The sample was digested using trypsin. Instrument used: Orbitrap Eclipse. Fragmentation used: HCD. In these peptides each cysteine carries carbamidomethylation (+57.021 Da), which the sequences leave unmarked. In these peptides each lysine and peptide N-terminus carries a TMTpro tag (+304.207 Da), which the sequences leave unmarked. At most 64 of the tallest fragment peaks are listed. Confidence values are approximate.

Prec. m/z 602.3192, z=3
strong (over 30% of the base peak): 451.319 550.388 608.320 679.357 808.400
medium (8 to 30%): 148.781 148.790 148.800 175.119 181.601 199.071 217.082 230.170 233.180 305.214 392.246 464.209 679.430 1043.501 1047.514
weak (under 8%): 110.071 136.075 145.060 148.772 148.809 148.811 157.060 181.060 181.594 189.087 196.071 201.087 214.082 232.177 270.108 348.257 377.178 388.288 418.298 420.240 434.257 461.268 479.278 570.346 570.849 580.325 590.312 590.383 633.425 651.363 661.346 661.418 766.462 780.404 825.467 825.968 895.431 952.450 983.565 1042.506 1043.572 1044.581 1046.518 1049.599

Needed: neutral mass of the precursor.
1803.936 Da, found by subtracting 1.00728 from the m/z and multiplying the difference by 3.

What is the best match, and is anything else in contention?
{"SSEAESGSSEVK": 0.99}

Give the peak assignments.
145.060: internal SG | 189.087: internal SE-CO | 199.071: internal SE-H2O | 201.087: internal EA | 217.082: internal SE | 305.214: cleaved tag | 392.246: b1 | 451.319: y1 | 461.268: b2-H2O | 479.278: b2 | 550.388: y2 | 580.325: a3 | 590.312: b3-H2O | 608.320: b3 | 651.363: a4 | 661.346: b4-H2O | 661.418: y3-H2O | 679.357: b4 | 679.430: y3 | 766.462: y4 | 780.404: a5 | 808.400: b5 | 895.431: b6 | 952.450: b7

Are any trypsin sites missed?
Zero missed sites.